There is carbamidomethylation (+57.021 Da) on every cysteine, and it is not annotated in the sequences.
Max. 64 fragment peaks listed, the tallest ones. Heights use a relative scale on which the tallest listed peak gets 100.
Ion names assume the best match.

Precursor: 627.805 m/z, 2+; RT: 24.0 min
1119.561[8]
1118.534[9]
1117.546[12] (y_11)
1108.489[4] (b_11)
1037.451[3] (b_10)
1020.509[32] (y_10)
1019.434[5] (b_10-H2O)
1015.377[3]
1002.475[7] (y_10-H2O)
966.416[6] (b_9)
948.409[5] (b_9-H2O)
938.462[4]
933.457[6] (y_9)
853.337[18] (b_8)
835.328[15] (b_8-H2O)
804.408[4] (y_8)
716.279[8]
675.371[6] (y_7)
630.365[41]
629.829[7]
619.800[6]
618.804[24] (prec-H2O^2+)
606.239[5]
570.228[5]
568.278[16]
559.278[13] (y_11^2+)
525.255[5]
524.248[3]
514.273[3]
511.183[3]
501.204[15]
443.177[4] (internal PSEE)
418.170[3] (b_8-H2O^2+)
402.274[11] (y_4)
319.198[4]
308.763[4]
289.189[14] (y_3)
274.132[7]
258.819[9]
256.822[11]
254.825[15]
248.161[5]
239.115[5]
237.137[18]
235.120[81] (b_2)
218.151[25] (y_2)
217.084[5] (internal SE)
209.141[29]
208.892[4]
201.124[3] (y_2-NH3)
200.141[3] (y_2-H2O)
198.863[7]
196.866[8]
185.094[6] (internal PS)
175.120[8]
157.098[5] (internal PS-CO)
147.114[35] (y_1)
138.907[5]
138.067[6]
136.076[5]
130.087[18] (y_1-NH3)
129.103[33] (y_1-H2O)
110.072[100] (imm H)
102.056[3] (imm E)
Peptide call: HPSEESADIAAK - near certain
Modifications: none
Elemental formula: C52H83N15O21
Matched intensity: 63%
Backbone bonds with an ion: 9 of 11
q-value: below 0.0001
Observed mass: 1253.595 Da

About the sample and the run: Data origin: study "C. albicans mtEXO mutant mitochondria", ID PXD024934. The sample was obtained from Candida albicans. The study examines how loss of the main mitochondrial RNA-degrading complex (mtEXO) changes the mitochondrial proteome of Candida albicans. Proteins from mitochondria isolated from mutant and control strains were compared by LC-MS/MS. Recorded for this sample: material: isolated mitochondria; extract: FASP trypsin digest. Protease: trypsin. MS/MS on LTQ Orbitrap Elite, fragmentation by HCD.